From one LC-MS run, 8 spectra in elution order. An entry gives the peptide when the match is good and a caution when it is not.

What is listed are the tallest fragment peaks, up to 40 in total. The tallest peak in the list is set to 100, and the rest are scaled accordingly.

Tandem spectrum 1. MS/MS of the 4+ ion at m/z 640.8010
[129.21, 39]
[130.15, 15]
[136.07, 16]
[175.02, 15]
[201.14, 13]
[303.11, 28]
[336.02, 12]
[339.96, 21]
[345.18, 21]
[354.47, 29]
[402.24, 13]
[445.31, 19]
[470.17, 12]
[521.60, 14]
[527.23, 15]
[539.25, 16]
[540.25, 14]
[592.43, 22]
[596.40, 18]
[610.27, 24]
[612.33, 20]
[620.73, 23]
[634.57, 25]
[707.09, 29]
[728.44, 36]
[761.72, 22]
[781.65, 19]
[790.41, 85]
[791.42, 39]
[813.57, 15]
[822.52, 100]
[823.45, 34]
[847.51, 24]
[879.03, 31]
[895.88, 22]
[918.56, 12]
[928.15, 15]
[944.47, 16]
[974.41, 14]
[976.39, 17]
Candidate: SGSGLHAPPLGMTNRPNMYM(+15.99)EQR (prob. 50%); or SGSGLHAPPLGMTNRPNM(+15.99)YMEQR (prob. 45%)
Same sequence; the site is what is uncertain.
Source protein: Eukaryotic translation initiation factor 4E nuclear import factor 1 S homeolog isoform X1 (eif4enif1.S, A0A8J1LRY4)
Organism: Xenopus laevis
Fragment assignments under the best match:
[129.21, 39] [unknown]
[130.15, 15] [unknown]
[136.07, 16] [immonium Y]
[175.02, 15] [y1]
[201.14, 13] [unknown]
[303.11, 28] [y2]
[336.02, 12] [unknown]
[339.96, 21] [unknown]
[345.18, 21] [unknown]
[354.47, 29] [b8++]
[402.24, 13] [b5]
[445.31, 19] [unknown]
[470.17, 12] [unknown]
[521.60, 14] [unknown]
[527.23, 15] [unknown]
[539.25, 16] [b6]
[540.25, 14] [unknown]
[592.43, 22] [unknown]
[596.40, 18] [unknown]
[610.27, 24] [b7]
[612.33, 20] [unknown]
[620.73, 23] [y9++]
[634.57, 25] [unknown]
[707.09, 29] [unknown]
[728.44, 36] [y11++]
[761.72, 22] [unknown]
[781.65, 19] [unknown]
[790.41, 85] [unknown]
[791.42, 39] [unknown]
[813.57, 15] [unknown]
[822.52, 100] [y13++]
[823.45, 34] [unknown]
[847.51, 24] [unknown]
[879.03, 31] [y14++]
[895.88, 22] [unknown]
[918.56, 12] [y15-H2O++]
[928.15, 15] [unknown]
[944.47, 16] [unknown]
[974.41, 14] [b11]
[976.39, 17] [y16++]

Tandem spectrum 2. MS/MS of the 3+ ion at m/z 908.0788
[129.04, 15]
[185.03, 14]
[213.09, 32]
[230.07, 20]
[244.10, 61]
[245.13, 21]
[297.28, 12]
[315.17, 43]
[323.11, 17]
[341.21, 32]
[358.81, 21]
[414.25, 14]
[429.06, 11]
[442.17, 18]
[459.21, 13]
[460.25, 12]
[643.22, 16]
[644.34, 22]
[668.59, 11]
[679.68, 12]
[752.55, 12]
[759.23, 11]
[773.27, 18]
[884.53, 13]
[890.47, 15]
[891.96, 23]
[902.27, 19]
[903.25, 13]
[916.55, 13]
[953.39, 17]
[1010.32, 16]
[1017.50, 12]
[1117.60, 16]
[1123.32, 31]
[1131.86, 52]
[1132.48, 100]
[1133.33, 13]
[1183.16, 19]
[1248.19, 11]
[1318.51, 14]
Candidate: ETQTPFLTKDNEGDEDEEETVAPK (prob. 99%)
Modifications: none
Chemical formula: C114H176N28O49
Cleavages seen: 10 of 23
Source protein: Cytoplasmic dynein 1 intermediate chain 2 (dync1i2.S, A0A8J1LVV8)
Organism: Xenopus laevis
Fragment assignments:
[129.04, 15] [y1-H2O]
[185.03, 14] [unknown]
[213.09, 32] [b2-H2O]
[230.07, 20] [unknown]
[244.10, 61] [y2]
[245.13, 21] [unknown]
[297.28, 12] [unknown]
[315.17, 43] [y3]
[323.11, 17] [y6++]
[341.21, 32] [unknown]
[358.81, 21] [unknown]
[414.25, 14] [y4]
[429.06, 11] [unknown]
[442.17, 18] [b4-H2O]
[459.21, 13] [unknown]
[460.25, 12] [unknown]
[643.22, 16] [unknown]
[644.34, 22] [y6]
[668.59, 11] [unknown]
[679.68, 12] [unknown]
[752.55, 12] [unknown]
[759.23, 11] [unknown]
[773.27, 18] [y7]
[884.53, 13] [unknown]
[890.47, 15] [unknown]
[891.96, 23] [unknown]
[902.27, 19] [unknown]
[903.25, 13] [unknown]
[916.55, 13] [unknown]
[953.39, 17] [y17++]
[1010.32, 16] [y18++]
[1017.50, 12] [y9]
[1117.60, 16] [unknown]
[1123.32, 31] [unknown]
[1131.86, 52] [unknown]
[1132.48, 100] [y20++]
[1133.33, 13] [unknown]
[1183.16, 19] [unknown]
[1248.19, 11] [unknown]
[1318.51, 14] [y12]

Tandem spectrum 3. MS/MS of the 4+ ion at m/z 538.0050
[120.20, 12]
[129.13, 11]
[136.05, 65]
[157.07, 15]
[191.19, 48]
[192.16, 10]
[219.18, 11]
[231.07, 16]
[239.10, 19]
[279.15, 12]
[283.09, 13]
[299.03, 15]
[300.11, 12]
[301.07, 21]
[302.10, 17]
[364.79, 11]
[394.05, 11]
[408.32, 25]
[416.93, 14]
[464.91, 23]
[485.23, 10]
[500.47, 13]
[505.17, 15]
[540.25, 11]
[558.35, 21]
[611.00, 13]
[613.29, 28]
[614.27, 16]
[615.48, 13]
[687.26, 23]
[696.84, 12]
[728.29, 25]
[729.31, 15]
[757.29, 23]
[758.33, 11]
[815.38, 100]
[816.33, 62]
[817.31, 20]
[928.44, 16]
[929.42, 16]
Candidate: AFTHTAQYDDAISDYFRK (prob. 99%)
Modifications: none
Chemical formula: C97H137N25O31
Cleavages seen: 7 of 17
Fragment assignments:
[120.20, 12] [unknown]
[129.13, 11] [y1-H2O]
[136.05, 65] [immonium Y]
[157.07, 15] [unknown]
[191.19, 48] [a2]
[192.16, 10] [unknown]
[219.18, 11] [b2]
[231.07, 16] [unknown]
[239.10, 19] [unknown]
[279.15, 12] [unknown]
[283.09, 13] [unknown]
[299.03, 15] [unknown]
[300.11, 12] [unknown]
[301.07, 21] [unknown]
[302.10, 17] [unknown]
[364.79, 11] [y5++]
[394.05, 11] [unknown]
[408.32, 25] [y6++]
[416.93, 14] [unknown]
[464.91, 23] [y7++ or y11+++]
[485.23, 10] [unknown]
[500.47, 13] [y8++]
[505.17, 15] [unknown]
[540.25, 11] [b5-H2O]
[558.35, 21] [unknown]
[611.00, 13] [unknown]
[613.29, 28] [y4]
[614.27, 16] [unknown]
[615.48, 13] [unknown]
[687.26, 23] [unknown]
[696.84, 12] [y11++]
[728.29, 25] [y5]
[729.31, 15] [y5 isotope]
[757.29, 23] [b7]
[758.33, 11] [b7 isotope]
[815.38, 100] [y6]
[816.33, 62] [y6 isotope]
[817.31, 20] [unknown]
[928.44, 16] [y7]
[929.42, 16] [unknown]

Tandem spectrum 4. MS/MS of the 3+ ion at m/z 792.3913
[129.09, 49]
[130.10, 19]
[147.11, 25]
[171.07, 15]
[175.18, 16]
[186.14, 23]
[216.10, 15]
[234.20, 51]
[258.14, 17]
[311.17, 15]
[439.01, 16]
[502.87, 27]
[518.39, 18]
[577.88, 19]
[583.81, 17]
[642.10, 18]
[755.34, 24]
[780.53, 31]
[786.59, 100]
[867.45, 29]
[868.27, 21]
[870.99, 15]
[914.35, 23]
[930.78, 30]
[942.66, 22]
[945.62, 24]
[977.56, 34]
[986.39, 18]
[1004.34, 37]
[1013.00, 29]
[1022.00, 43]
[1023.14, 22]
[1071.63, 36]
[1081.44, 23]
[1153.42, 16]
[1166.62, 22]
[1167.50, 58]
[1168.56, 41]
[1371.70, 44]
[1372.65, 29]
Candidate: (+42.01)-SGQSITDRITAAQHSMTGSAVSK (prob. 99%)
Modifications: acetylation on the N-terminus
Chemical formula: C96H163N31O37S
Cleavages seen: 9 of 22
Fragment assignments:
[129.09, 49] [y1-H2O]
[130.10, 19] [unknown]
[147.11, 25] [y1]
[171.07, 15] [unknown]
[175.18, 16] [unknown]
[186.14, 23] [unknown]
[216.10, 15] [y2-H2O]
[234.20, 51] [y2]
[258.14, 17] [b5++]
[311.17, 15] [unknown]
[439.01, 16] [unknown]
[502.87, 27] [y10++]
[518.39, 18] [unknown]
[577.88, 19] [b11-H2O++]
[583.81, 17] [unknown]
[642.10, 18] [unknown]
[755.34, 24] [b14++]
[780.53, 31] [y8]
[786.59, 100] [parent-H2O+++]
[867.45, 29] [y9]
[868.27, 21] [unknown]
[870.99, 15] [unknown]
[914.35, 23] [b17++]
[930.78, 30] [y18++]
[942.66, 22] [unknown]
[945.62, 24] [unknown]
[977.56, 34] [b19-H2O++]
[986.39, 18] [b19++]
[1004.34, 37] [y10]
[1013.00, 29] [b20-H2O++]
[1022.00, 43] [b20++]
[1023.14, 22] [unknown]
[1071.63, 36] [b21++]
[1081.44, 23] [unknown]
[1153.42, 16] [unknown]
[1166.62, 22] [unknown]
[1167.50, 58] [unknown]
[1168.56, 41] [unknown]
[1371.70, 44] [b13]
[1372.65, 29] [b13 isotope]

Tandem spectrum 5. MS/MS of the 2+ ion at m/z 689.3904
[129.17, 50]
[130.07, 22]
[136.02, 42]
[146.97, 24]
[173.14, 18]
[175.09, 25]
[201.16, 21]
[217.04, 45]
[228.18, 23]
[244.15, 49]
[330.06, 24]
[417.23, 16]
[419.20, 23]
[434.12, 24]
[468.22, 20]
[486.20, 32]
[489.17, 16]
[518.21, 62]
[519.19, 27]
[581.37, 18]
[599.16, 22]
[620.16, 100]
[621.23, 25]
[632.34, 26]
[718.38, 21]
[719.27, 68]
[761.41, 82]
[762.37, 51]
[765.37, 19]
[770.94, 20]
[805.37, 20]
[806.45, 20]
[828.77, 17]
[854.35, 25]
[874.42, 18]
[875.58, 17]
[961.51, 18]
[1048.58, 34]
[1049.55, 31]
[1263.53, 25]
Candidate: TDLSSLPALHVPK (prob. 99%)
Modifications: none
Chemical formula: C62H104N16O19
Cleavages seen: 8 of 12
Fragment assignments:
[129.17, 50] [y1-H2O]
[130.07, 22] [unknown]
[136.02, 42] [unknown]
[146.97, 24] [y1]
[173.14, 18] [unknown]
[175.09, 25] [unknown]
[201.16, 21] [unknown]
[217.04, 45] [b2]
[228.18, 23] [unknown]
[244.15, 49] [y2]
[330.06, 24] [b3]
[417.23, 16] [b4]
[419.20, 23] [unknown]
[434.12, 24] [unknown]
[468.22, 20] [unknown]
[486.20, 32] [b5-H2O]
[489.17, 16] [unknown]
[518.21, 62] [b10++]
[519.19, 27] [unknown]
[581.37, 18] [y11++]
[599.16, 22] [b6-H2O]
[620.16, 100] [unknown]
[621.23, 25] [unknown]
[632.34, 26] [unknown]
[718.38, 21] [unknown]
[719.27, 68] [unknown]
[761.41, 82] [y7]
[762.37, 51] [y7 isotope]
[765.37, 19] [unknown]
[770.94, 20] [unknown]
[805.37, 20] [unknown]
[806.45, 20] [unknown]
[828.77, 17] [unknown]
[854.35, 25] [unknown]
[874.42, 18] [y8]
[875.58, 17] [unknown]
[961.51, 18] [y9]
[1048.58, 34] [y10]
[1049.55, 31] [unknown]
[1263.53, 25] [unknown]

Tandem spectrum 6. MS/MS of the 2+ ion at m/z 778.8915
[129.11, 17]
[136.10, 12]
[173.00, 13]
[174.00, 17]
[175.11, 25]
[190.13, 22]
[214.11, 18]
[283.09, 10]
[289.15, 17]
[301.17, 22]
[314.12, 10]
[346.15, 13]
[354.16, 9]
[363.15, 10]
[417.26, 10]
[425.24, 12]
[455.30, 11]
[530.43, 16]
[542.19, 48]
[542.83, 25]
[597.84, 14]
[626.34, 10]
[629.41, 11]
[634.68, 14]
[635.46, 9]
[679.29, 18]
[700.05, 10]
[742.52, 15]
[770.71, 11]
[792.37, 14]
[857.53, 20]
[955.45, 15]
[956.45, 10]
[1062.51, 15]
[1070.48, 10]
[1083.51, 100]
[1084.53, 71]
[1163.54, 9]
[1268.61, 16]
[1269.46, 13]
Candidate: (+42.01)-MDGQPEDLVINKR (prob. 99%)
Modifications: acetylation on the N-terminus
Chemical formula: C65H109N19O23S
Cleavages seen: 10 of 12
Source protein: Nip30-prov protein (psme3ip1.S, Q7ZYN4)
Organism: Xenopus laevis
Fragment assignments:
[129.11, 17] [unknown]
[136.10, 12] [unknown]
[173.00, 13] [unknown]
[174.00, 17] [b1]
[175.11, 25] [y1]
[190.13, 22] [unknown]
[214.11, 18] [unknown]
[283.09, 10] [unknown]
[289.15, 17] [b2]
[301.17, 22] [unknown]
[314.12, 10] [unknown]
[346.15, 13] [b3]
[354.16, 9] [unknown]
[363.15, 10] [unknown]
[417.26, 10] [y3]
[425.24, 12] [unknown]
[455.30, 11] [unknown]
[530.43, 16] [y4]
[542.19, 48] [y9++]
[542.83, 25] [unknown]
[597.84, 14] [unknown]
[626.34, 10] [unknown]
[629.41, 11] [y5]
[634.68, 14] [unknown]
[635.46, 9] [unknown]
[679.29, 18] [unknown]
[700.05, 10] [unknown]
[742.52, 15] [y6]
[770.71, 11] [unknown]
[792.37, 14] [unknown]
[857.53, 20] [y7]
[955.45, 15] [unknown]
[956.45, 10] [unknown]
[1062.51, 15] [unknown]
[1070.48, 10] [unknown]
[1083.51, 100] [y9]
[1084.53, 71] [y9 isotope]
[1163.54, 9] [unknown]
[1268.61, 16] [y11]
[1269.46, 13] [y11 isotope]

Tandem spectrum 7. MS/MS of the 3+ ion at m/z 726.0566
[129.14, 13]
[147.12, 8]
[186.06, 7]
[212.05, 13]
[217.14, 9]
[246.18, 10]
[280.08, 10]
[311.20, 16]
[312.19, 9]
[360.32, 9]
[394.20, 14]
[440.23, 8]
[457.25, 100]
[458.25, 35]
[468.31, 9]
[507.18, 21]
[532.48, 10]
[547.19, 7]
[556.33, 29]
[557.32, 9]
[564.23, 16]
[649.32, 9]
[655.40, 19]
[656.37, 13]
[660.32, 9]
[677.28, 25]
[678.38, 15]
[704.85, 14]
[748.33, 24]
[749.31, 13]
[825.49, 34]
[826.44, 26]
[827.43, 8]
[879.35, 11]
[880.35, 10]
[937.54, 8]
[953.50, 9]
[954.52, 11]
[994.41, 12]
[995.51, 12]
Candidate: AAHNIGIAMDTQQGLVVPNVK (prob. 99%)
Modifications: none
Chemical formula: C94H158N28O29S
Cleavages seen: 17 of 20
Fragment assignments:
[129.14, 13] [y1-H2O]
[147.12, 8] [y1]
[186.06, 7] [unknown]
[212.05, 13] [unknown]
[217.14, 9] [unknown]
[246.18, 10] [y2]
[280.08, 10] [b3]
[311.20, 16] [unknown]
[312.19, 9] [unknown]
[360.32, 9] [y3]
[394.20, 14] [b4]
[440.23, 8] [y4-NH3 or b9++]
[457.25, 100] [y4]
[458.25, 35] [y4 isotope]
[468.31, 9] [unknown]
[507.18, 21] [b5]
[532.48, 10] [unknown]
[547.19, 7] [b6-NH3]
[556.33, 29] [y5]
[557.32, 9] [y5 isotope]
[564.23, 16] [b6]
[649.32, 9] [y12++ or a7]
[655.40, 19] [y6]
[656.37, 13] [unknown]
[660.32, 9] [b7-NH3]
[677.28, 25] [b7]
[678.38, 15] [unknown]
[704.85, 14] [b14++]
[748.33, 24] [b8]
[749.31, 13] [b8 isotope]
[825.49, 34] [y8]
[826.44, 26] [unknown]
[827.43, 8] [unknown]
[879.35, 11] [b9]
[880.35, 10] [unknown]
[937.54, 8] [unknown]
[953.50, 9] [y9]
[954.52, 11] [unknown]
[994.41, 12] [b10]
[995.51, 12] [unknown]

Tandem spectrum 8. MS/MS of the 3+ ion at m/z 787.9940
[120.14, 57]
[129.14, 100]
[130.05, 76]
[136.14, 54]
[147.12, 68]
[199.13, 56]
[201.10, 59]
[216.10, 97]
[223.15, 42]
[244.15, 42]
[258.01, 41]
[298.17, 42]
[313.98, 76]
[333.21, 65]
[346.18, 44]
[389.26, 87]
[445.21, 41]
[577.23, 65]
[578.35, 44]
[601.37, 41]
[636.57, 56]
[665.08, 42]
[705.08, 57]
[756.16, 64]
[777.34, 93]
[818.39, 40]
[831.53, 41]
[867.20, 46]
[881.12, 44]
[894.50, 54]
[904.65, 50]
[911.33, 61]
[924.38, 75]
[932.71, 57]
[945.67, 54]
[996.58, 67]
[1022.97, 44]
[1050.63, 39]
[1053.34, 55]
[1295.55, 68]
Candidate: VSEETNDDGFSQEM(+15.99)SLDEWK (prob. 90%)
Modifications: oxidation on M14
Chemical formula: C98H144N24O42S
Cleavages seen: 7 of 19
Fragment assignments:
[120.14, 57] [immonium F]
[129.14, 100] [unknown]
[130.05, 76] [unknown]
[136.14, 54] [unknown]
[147.12, 68] [y1]
[199.13, 56] [unknown]
[201.10, 59] [unknown]
[216.10, 97] [unknown]
[223.15, 42] [unknown]
[244.15, 42] [unknown]
[258.01, 41] [unknown]
[298.17, 42] [unknown]
[313.98, 76] [unknown]
[333.21, 65] [y2]
[346.18, 44] [unknown]
[389.26, 87] [y6++]
[445.21, 41] [b4]
[577.23, 65] [y4]
[578.35, 44] [unknown]
[601.37, 41] [unknown]
[636.57, 56] [unknown]
[665.08, 42] [unknown]
[705.08, 57] [unknown]
[756.16, 64] [unknown]
[777.34, 93] [y6]
[818.39, 40] [unknown]
[831.53, 41] [unknown]
[867.20, 46] [unknown]
[881.12, 44] [unknown]
[894.50, 54] [unknown]
[904.65, 50] [unknown]
[911.33, 61] [unknown]
[924.38, 75] [y7]
[932.71, 57] [unknown]
[945.67, 54] [unknown]
[996.58, 67] [unknown]
[1022.97, 44] [unknown]
[1050.63, 39] [unknown]
[1053.34, 55] [y8]
[1295.55, 68] [unknown]

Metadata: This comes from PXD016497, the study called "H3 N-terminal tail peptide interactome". The sample derives from Xenopus laevis. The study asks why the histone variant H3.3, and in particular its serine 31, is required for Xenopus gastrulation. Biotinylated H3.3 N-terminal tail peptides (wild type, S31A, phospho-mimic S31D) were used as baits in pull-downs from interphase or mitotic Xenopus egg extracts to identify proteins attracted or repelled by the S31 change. Sample conditions: material: egg extract; extract: biotinylated H3.3 N-terminal tail peptide pull-down, streptavidin beads. The peptides result from digestion with trypsin. Precursors were fragmented using HCD; instrument: Orbitrap Fusion. Fragment tolerance: 0.5 m/z.